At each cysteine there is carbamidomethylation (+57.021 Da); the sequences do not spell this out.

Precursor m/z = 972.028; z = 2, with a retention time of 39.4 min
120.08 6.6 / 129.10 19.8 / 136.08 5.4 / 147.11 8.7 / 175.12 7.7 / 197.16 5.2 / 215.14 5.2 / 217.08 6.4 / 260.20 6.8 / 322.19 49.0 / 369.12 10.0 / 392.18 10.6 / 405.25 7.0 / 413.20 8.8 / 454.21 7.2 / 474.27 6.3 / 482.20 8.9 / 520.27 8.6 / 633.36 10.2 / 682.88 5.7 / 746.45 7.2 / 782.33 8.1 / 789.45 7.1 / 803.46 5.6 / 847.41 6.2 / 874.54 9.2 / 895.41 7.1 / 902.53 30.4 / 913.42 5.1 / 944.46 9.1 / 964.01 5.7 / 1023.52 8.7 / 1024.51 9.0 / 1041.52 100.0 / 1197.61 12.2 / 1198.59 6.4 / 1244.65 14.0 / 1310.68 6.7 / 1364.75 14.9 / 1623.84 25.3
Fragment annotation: 1041.52 = y10, 902.53 = b8, 129.10 = y1-18, 1197.61 = y12, 392.18 = int. LYD, 633.36 = b5, 874.54 = a8, 944.46 = y9, 1024.51 = y10-17, 1023.52 = y10-18, 147.11 = y1, 520.27 = b4, 746.45 = b6, 405.25 = b3, 260.20 = y2, 1310.68 = y13, 217.08 = int. SE, 847.41 = y8, 803.46 = b7, 136.08 = Imm-Y
Suggested sequence: KLYDILGVPPGASENELK [near certain]
Mods: none
Formula: C88H143N21O28
Matched intensity: 57%
Bonds covered: 10 of 17
Species: Homo sapiens
Order taken from the database: K1-Y3, G11-E16

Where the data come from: The sample originates from Homo sapiens. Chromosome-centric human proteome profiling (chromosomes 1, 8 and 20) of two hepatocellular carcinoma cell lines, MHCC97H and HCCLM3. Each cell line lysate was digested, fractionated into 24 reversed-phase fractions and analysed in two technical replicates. Recorded for this sample: run type: fraction series; strain: HCCLM3; material: cells; health: hepatocellular carcinoma; method: Q Exactive, data-dependent LC-MS/MS. For these spectra the fragmentation method was HCD.